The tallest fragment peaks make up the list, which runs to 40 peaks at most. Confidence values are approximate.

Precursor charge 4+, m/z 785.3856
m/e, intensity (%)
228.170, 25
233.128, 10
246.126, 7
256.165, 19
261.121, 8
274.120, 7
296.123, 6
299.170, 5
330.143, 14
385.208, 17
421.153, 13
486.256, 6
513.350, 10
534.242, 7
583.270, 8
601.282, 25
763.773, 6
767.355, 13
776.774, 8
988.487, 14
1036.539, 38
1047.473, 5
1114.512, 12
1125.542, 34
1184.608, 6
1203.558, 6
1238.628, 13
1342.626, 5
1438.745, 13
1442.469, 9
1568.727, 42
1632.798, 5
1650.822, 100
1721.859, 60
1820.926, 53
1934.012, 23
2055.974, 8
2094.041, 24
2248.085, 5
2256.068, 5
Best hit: (cam)-VVETDPSPYC(cam)IVAPDTVIHC(cam)EGEPIKR [moderate, 70%]; or something unlisted [very weak, 30%]
Measured neutral mass: 3137.513 Da
What each peak is: y14 (1650.82), y15 (1721.86), y16 (1820.93), y9 (1125.54), a2 (228.17), b5 (601.28), y18 (2094.04), y17 (1934.01), b2 (256.17), b3 (385.21), y8 (988.49), b7-H2O (767.36), y12 (1438.75), y10 (1238.63), internal PYC(cam) (421.15), internal PY-CO (233.13), y4 (513.35), internal PY (261.12), b5-H2O (583.27), internal C(cam)I-CO (246.13), internal C(cam)I (274.12), b4 (486.26), y14-H2O (1632.80)

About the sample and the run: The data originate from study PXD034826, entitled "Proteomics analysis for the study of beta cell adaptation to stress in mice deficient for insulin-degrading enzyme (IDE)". organism=Mus musculus. Recorded for this sample: strain: NOD; material: pancreatic islets. The digest was prepared with trypsin. The measurements were made on timsTOF. These are deconvoluted peaks, so an ion of higher charge, the precursor included, can appear at its 1+ m/z.